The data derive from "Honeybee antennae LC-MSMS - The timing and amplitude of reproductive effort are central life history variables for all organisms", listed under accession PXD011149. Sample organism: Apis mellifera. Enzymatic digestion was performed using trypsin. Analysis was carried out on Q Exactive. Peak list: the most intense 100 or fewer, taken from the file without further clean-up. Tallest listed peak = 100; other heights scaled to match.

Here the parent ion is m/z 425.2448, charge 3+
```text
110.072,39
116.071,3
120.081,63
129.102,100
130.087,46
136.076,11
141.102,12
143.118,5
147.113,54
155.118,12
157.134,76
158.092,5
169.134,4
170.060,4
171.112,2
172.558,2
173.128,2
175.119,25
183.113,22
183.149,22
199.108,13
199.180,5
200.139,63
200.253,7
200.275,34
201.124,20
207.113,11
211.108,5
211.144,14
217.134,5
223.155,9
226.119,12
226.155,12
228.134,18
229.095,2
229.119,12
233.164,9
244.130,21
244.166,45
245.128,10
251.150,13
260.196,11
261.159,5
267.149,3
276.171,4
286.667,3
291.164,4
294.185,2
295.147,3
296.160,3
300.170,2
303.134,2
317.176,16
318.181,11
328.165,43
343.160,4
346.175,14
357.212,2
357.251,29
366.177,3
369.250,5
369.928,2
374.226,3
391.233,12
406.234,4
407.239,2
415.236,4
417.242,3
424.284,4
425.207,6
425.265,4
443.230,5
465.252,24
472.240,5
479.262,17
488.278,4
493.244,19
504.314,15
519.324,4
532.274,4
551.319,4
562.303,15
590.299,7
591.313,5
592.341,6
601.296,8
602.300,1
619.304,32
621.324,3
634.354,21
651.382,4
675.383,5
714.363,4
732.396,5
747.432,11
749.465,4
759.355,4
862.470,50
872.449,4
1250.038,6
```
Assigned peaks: y1 147.113; y2 244.166; y3 391.233; y4 519.324; y5 634.354; y6 747.432; y6++ 374.226; y7 862.470; y8++ 488.278; y1-H2O 129.102; y1-NH3 130.087; y2-H2O 226.155; a2 157.134; internal NID 343.160; internal IDK 357.212; internal DIDK 472.240; imm(F) 120.081
Match: ALNIDIDKFPK - 99%
Monoisotopic mass: 1272.7078 Da
Error: +3.7 ppm
Explained intensity: 38%
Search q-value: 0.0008
From protein: Uncharacterized protein LOC725439 (LOC725439, A0A7M7IGK5)
Protein's organism: Apis mellifera
Measured neutral mass: 1272.713 Da